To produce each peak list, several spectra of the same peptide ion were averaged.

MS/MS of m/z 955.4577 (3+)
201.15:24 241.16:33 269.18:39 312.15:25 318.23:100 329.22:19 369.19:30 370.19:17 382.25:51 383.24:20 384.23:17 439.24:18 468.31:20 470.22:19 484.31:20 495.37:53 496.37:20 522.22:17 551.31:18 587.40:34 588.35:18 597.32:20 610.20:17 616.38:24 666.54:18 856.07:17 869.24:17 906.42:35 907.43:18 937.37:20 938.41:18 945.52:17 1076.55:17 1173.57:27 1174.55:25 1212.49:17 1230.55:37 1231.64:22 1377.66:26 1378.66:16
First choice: VHVSISN(deam)EGADTYLFGPGIDDSVDLSR
Match probability: 0.90
Chemical formula: C124H190N32O46
Calculated monoisotopic mass: 2863.3512 Da
Share of listed intensity explained: 37%
Cleavages seen: 6 of 26
Species: Escherichia coli
Order not fixed by the main ion series: V1-S6, N7-L14, G18-I19, D20-R27
Peak assignments: y8 at 906.42, y10 at 1076.55, y11 at 1173.57, y11++ at 587.40, y12 at 1230.55, y13 at 1377.66, b6++ at 312.15, b3-H2O at 318.23, y12-H2O or y23-H2O++ at 1212.49, y11 M+1 at 1174.55, y12 M+1 at 1231.64, y13 M+1 at 1378.66

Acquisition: Species sampled: Escherichia coli. The peptide ions were fragmented by HCD. The fragment scans are low resolution (about ±0.5 m/z).